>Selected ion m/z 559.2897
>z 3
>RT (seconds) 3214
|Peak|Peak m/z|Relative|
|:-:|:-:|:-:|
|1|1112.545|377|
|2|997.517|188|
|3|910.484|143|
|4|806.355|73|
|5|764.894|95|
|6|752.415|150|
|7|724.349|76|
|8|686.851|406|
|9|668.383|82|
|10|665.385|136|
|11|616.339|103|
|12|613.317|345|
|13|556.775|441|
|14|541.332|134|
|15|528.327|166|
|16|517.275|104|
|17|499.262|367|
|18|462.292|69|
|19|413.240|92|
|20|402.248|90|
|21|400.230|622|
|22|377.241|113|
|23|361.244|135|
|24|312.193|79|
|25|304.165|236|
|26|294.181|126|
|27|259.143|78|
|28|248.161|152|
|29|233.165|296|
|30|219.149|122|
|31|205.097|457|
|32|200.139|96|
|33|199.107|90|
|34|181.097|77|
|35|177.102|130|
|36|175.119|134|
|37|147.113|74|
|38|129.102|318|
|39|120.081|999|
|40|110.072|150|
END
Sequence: FGVFIDSGTSHKPQR (very strong)
Modified residues: none
Formula: C75H114N22O22
Backbone bonds with an ion: 12 of 14
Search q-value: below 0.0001
Precursor neutral mass: 1674.847 Da
Residues the ladder does not order: G8-T9, P13-Q14
Peak labels:
175.119 y1
400.230 y3
528.327 y4
665.385 y5
752.415 y6
910.484 y8
997.517 y9
499.262 y9^2+
1112.545 y10
556.775 y10^2+
613.317 y11^2+
686.851 y12^2+
764.894 y14^2+
205.097 b2
304.165 b3
177.102 a2
110.072 immonium H
120.081 immonium F

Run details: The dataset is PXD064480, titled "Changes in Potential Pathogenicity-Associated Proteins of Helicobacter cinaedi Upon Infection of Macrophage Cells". Derived from Helicobacter cinaedi CCUG 18818 = ATCC BAA-847. Recorded for this sample: strain: ATCC BAA-847. The protease here was trypsin. Spectrometer: Q Exactive HF.